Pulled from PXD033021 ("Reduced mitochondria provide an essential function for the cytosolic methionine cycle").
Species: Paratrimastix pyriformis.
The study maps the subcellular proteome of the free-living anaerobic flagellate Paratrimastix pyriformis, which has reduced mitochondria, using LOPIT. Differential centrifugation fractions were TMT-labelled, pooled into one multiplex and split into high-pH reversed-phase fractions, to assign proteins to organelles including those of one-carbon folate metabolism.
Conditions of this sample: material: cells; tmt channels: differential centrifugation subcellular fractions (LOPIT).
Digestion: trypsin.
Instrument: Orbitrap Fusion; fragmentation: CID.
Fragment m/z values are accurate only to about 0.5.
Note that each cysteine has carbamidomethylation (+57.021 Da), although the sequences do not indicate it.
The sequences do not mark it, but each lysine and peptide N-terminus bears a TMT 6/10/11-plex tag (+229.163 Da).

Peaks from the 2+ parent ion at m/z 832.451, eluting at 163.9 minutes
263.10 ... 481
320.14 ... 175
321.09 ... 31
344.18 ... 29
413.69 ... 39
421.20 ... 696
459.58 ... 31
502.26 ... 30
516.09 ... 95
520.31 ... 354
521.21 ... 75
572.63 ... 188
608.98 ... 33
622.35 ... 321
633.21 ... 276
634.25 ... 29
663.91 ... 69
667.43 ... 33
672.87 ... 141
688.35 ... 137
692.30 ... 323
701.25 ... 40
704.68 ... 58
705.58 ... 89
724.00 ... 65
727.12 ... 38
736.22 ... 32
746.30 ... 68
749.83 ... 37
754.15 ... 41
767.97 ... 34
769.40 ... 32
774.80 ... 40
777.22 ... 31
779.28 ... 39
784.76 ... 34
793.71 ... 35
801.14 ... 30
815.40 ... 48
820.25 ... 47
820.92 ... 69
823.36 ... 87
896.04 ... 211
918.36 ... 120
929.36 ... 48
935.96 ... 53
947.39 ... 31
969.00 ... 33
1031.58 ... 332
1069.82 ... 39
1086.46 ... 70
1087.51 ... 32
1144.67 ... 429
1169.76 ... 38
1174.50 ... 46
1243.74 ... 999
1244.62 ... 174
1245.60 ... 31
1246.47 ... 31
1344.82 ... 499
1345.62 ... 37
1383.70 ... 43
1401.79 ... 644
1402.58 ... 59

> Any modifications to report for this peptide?
No.

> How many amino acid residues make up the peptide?
13 residues long.

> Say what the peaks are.
263.10 y2+
320.14 y3+
421.20 y4+
502.26 y5-H2O+
520.31 y5+
521.21 y5+ isotope
633.21 y6+
634.25 y6+ isotope
823.36 prec-H2O++
918.36 b6+
1031.58 b7+
1144.67 b8+
1243.74 b9+
1244.62 b9+ isotope
1344.82 b10+
1383.70 b11-H2O+
1401.79 b11+

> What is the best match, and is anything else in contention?
1. EMSNNLLLVTGPF - 99%

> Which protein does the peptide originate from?
60S ribosomal protein L6-B (PAPYR_9642, A0ABQ8UDH0), residues 26 to 38.

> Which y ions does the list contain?
y2, y3, y4, y5 and y6.

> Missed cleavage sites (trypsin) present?
None.

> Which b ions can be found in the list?
b6, b7, b8, b9, b10 and b11.